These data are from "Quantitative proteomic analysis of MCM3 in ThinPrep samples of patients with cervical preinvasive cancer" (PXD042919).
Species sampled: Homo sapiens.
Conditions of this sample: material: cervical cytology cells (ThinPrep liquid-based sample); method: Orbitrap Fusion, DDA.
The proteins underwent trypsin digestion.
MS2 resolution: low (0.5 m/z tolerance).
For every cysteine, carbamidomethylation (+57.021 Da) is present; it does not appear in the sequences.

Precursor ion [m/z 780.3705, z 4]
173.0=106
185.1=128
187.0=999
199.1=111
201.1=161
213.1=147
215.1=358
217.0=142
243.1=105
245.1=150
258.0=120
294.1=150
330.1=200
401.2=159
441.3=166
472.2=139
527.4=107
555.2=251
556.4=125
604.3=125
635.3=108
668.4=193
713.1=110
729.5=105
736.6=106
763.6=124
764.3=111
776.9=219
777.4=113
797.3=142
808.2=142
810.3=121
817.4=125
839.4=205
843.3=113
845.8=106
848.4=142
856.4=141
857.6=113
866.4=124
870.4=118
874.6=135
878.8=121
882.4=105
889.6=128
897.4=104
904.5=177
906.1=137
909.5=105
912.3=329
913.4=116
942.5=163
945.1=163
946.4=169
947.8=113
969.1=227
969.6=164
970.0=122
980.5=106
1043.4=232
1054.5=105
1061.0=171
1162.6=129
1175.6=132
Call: DVDAAYMNKVELEAKVDALMDEINFM[Oxidation]K
Confidence in the match: 99%
Mods: oxidation on M26 | Chemical formula: C135H216N32O46S3 | Intensity explained: 40% | Bond coverage: 14 of 26 | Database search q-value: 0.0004 | Precursor neutral mass: 3117.453 Da
Assignments: 187.0 [a2]; 215.1 [b2]; 912.3 [y7]; 555.2 [y4]; 1043.4 [y8]; 839.4 [b15(2+)]; 330.1 [b3]; 668.4 [y5]; 946.4 [b17(2+)]; 441.3 [y3]; 942.5 [y16(2+) or b25(3+)]; 401.2 [b4]; 294.1 [y2]; 797.3 [y6]; 472.2 [b5]; 913.4 [y7+i]; 635.3 [b6]